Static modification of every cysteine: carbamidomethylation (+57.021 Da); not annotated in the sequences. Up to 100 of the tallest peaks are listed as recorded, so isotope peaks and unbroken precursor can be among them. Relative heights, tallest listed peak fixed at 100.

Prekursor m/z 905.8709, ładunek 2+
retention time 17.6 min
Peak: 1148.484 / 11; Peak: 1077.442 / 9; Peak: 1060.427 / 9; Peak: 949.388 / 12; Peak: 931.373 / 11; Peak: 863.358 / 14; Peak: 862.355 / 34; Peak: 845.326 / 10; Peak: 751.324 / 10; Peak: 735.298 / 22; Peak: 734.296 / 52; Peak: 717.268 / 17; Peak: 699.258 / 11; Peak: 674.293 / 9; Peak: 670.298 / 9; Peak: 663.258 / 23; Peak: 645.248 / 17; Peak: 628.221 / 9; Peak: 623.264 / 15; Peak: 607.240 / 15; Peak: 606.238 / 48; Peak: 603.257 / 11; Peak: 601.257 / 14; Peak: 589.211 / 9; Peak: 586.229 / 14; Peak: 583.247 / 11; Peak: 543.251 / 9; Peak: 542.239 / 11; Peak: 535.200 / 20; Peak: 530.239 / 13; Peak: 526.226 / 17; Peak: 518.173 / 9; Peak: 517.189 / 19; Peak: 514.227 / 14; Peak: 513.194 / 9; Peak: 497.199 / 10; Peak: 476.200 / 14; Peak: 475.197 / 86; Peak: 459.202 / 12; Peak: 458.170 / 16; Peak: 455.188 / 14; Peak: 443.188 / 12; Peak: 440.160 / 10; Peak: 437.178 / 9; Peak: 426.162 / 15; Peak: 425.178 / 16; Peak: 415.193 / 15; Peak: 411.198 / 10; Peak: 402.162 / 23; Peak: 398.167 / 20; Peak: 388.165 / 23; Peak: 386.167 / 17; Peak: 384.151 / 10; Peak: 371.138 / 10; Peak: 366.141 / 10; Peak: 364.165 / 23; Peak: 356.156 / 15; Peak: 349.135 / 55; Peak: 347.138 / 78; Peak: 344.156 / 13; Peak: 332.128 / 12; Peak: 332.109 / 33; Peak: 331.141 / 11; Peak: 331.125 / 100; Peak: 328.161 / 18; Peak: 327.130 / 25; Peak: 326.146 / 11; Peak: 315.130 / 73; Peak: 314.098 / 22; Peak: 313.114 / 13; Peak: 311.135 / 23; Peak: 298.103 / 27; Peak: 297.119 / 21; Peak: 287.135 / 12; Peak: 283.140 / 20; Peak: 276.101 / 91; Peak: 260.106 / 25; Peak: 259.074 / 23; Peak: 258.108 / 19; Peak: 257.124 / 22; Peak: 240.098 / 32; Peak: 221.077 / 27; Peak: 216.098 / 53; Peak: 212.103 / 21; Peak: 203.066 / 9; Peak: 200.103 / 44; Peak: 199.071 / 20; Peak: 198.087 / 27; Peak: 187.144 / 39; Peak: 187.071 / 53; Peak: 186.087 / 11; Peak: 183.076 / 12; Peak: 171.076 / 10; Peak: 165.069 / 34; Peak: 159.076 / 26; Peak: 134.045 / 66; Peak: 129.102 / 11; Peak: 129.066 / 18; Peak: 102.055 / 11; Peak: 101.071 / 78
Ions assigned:
y1+ +D 134.05
y2+ +S 221.08
y3+ +Q 349.14
y5+ +GE 535.20
y6+ +Q 663.26
b2+ +M(ox)Q 276.10
b3+ +A 347.14
b4+ +Q 475.20
b5+ +M 606.24
b6+ +Q 734.30
b7+ +Q 862.36
b8+ +S 949.39
b9+ +Q 1077.44
b10+ +A 1148.48
y2-H2O+ 203.07
y3-H2O+ 331.13
y3-NH3+ 332.11
y5-H2O+ 517.19
y5-NH3+ 518.17
y6-H2O+ 645.25
b2-CH4SO+ 212.10
b2-NH3+ 259.07
b3-CH4SO+ 283.14
b4-CH4SO+ 411.20
b4-NH3+ 458.17
b5-CH4SO+ 542.24
b5-NH3+ 589.21
b6-CH4SO+ 670.30
b6-NH3+ 717.27
b7-NH3+ 845.33
b8-H2O+ 931.37
b9-NH3+ 1060.43
internal AQG 257.12
internal SQA 287.14
internal QGE-H2O 297.12
internal QGE 315.13
internal QQS-H2O 326.15
internal QAQ 328.16
internal AQM 331.14
internal QQS 344.16
internal AQGE 386.17
internal QMQ 388.17
internal GEQS 402.16
internal QSQA 415.19
internal QGEQ 443.19
internal QAQM 459.20
imm Q 101.07
imm E 102.06
y3-H2O+ M+1 332.13
b4+ M+1 476.20
b5+ M+1 607.24
b6+ M+1 735.30
b7+ M+1 863.36
Shortlist:
#1 M(ox)QAQMQQSQAQGEQSD	very likely, 95%
Modifications: oxidation on M1 | Formula: C68H111N23O31S2 | Residues whose order the peaks leave open: M1-Q2, G12-E13

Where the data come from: The material is from Homo sapiens. Sample details: material: T lymphocyte nuclei; extract: TiO2 phosphopeptide enrichment; silac mix: resting vs IL-2 stimulated 5 min. The fragmentation method was HCD.